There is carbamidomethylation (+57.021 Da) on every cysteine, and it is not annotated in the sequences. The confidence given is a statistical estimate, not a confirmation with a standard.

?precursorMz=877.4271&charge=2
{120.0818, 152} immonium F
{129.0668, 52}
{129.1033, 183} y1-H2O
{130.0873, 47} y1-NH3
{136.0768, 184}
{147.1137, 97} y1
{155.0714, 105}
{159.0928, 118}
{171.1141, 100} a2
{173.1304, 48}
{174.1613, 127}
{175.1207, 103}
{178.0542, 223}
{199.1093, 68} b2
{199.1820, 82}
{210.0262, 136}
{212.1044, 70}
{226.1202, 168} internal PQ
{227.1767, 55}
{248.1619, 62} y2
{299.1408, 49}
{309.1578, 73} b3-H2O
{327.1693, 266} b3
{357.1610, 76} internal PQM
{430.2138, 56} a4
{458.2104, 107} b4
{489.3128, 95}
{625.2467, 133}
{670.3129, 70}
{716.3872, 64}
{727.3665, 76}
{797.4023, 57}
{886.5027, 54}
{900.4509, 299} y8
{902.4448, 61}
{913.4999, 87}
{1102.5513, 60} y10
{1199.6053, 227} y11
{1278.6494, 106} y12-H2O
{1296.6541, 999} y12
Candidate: TPQMPPTTPSSSFFTK
Probability: 99%
Modified residues: none
Molecular formula: C79H120N18O25S
Calculated mass: 1752.8393 Da
Share of listed intensity explained: 61%
Cleavages seen: 8 of 15
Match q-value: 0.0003
Protein match: Gamma-interferon-inducible protein 16 (IFI16, Q16666)
Position in protein: 428-443
Protein's organism: Homo sapiens
Neutral mass: 1752.840 Da

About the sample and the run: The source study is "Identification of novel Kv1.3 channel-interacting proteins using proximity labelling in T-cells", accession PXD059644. Taxonomy: Homo sapiens. Proximity-labelling proteomics to find proteins interacting with the Kv1.3 potassium channel in Jurkat T cells. TurboID was fused to the N or C terminus of Kv1.3, or to a C-terminal fusion lacking the PDZ-binding motif, and stably expressed. Biotinylated proteins (streptavidin pull-down) and whole-cell proteomes were compared with untransduced control cells (n=3 per group). Sample details: strain: Jurkat clone E6-1; material: cells; medium: RPMI-1640 with 10% FBS. Digest: trypsin. The mass spectrometer used for acquisition was Q Exactive. Note that fragments of known charge are reported as if singly charged.